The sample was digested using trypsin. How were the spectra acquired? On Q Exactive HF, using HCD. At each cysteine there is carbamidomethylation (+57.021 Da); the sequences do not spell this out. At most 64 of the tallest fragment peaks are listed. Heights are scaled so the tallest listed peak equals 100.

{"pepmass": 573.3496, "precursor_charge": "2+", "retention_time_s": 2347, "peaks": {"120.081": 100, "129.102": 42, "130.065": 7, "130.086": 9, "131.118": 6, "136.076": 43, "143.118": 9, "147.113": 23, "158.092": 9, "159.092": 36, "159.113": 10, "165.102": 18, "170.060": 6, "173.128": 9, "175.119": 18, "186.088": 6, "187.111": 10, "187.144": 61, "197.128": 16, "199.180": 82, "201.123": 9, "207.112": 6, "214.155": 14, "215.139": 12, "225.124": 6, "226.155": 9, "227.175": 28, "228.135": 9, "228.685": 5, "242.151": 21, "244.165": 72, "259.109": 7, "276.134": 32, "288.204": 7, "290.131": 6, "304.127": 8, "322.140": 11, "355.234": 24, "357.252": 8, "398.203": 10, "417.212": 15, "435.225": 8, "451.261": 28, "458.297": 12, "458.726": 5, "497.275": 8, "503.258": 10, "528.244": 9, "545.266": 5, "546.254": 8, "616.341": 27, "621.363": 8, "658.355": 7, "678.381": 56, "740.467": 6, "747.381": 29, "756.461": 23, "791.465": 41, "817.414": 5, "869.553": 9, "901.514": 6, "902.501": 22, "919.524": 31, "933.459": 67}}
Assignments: 147.113 (y1 +K), 244.165 (y2 +P), 357.252 (y3 +L), 458.297 (y4 +T), 621.363 (y5 +Y), 678.381 (y6 +G), 791.465 (y7 +I), 919.524 (y8 +Q), 227.175 (b2 +LL), 355.234 (b3 +Q), 129.102 (y1-H2O), 130.086 (y1-NH3), 226.155 (y2-H2O), 901.514 (y8-H2O), 902.501 (y8-NH3), 451.261 (y8-H2O++), 199.180 (a2), 304.127 (int(GYT-H2O)), 322.140 (int(GYT)), 435.225 (int(IGYT)), 136.076 (imm. Y)
ID: LLQIGYTLPK (confidence 99%)
Mods: none | Formula: C55H92N12O14 | Monoisotopic mass: 1144.6856 Da | Intensity explained: 45% | Bond coverage: 8 of 9 | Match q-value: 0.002 | Residues the ladder does not order: none